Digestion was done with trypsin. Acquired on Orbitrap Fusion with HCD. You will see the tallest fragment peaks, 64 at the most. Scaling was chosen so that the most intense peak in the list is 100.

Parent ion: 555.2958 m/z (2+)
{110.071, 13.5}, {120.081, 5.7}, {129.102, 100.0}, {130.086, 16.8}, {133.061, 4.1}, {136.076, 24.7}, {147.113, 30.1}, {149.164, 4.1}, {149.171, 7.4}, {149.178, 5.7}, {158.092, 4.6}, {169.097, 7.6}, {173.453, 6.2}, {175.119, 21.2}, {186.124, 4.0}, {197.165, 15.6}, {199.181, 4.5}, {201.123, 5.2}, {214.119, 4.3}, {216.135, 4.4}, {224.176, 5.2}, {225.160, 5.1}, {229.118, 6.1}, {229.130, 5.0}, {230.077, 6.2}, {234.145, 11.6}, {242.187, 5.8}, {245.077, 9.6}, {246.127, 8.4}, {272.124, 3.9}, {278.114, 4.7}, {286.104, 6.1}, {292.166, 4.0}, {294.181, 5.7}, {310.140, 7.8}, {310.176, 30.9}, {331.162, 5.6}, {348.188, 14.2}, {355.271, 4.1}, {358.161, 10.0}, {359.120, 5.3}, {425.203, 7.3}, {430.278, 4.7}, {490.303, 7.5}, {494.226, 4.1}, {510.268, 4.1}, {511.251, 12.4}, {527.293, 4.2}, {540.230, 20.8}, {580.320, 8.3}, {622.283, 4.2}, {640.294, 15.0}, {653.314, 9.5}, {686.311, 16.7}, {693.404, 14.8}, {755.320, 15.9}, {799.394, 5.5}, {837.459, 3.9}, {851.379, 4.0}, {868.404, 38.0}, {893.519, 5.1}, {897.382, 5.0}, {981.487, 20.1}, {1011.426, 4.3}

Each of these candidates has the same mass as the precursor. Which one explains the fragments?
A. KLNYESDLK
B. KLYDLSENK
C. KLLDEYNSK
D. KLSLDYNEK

C: KLLDEYNSK.

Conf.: 99%
Ion assignments: 147.113 = y(1) +K, 234.145 = y(2) +S, 348.188 = y(3) +N, 511.251 = y(4) +Y, 640.294 = y(5) +E, 755.320 = y(6) +D, 868.404 = y(7) +L, 981.487 = y(8) +L, 242.187 = b(2) +KL, 355.271 = b(3) +L, 129.102 = y(1)-H2O, 130.086 = y(1)-NH3, 216.135 = y(2)-H2O, 331.162 = y(3)-NH3, 494.226 = y(4)-NH3, 622.283 = y(5)-H2O, 851.379 = y(7)-NH3, 224.176 = b(2)-H2O, 225.160 = b(2)-NH3, 358.161 = int(LDE), 136.076 = Y immonium